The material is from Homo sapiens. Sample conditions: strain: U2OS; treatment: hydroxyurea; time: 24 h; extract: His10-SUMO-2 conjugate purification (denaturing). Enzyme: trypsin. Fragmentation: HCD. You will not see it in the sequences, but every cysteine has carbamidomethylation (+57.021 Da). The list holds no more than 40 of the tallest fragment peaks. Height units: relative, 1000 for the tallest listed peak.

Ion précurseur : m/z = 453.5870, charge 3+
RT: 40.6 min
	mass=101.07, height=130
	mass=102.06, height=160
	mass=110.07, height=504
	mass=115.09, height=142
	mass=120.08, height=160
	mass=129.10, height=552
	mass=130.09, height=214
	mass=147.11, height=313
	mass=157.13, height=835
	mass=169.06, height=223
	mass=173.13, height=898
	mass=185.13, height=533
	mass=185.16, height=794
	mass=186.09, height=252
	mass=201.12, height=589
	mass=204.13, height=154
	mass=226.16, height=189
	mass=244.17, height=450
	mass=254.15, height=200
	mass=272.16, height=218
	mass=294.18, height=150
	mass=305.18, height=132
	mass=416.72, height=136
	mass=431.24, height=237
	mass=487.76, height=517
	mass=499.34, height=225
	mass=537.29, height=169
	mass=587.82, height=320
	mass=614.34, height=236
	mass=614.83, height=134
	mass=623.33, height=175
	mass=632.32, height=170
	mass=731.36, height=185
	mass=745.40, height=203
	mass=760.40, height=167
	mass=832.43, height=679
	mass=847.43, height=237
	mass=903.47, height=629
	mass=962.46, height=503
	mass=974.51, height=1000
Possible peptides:
1. LATVAASMDRVPK - confident
Formula: C58H103N17O18S
Explained intensity: 64%
Protein match: Enhancer of polycomb homolog 2 (EPC2, Q52LR7)
Residues: 760-772
Species: Homo sapiens
Measured neutral mass: 1357.739 Da
Labelled peaks: 147.11 (y1+); 244.17 (y2+); 499.34 (y4+); 832.43 (y7+); 416.72 (y7++); 903.47 (y8+); 974.51 (y9+); 487.76 (y9++); 537.29 (y10++); 587.82 (y11++); 623.33 (y12++); 185.13 (b2+); 129.10 (y1-H2O+); 130.09 (y1-NH3+); 226.16 (y2-H2O+); 157.13 (a2+); 173.13 (int. TV-CO); 201.12 (int. TV); 254.15 (int. ATV-H2O); 272.16 (int. ATV)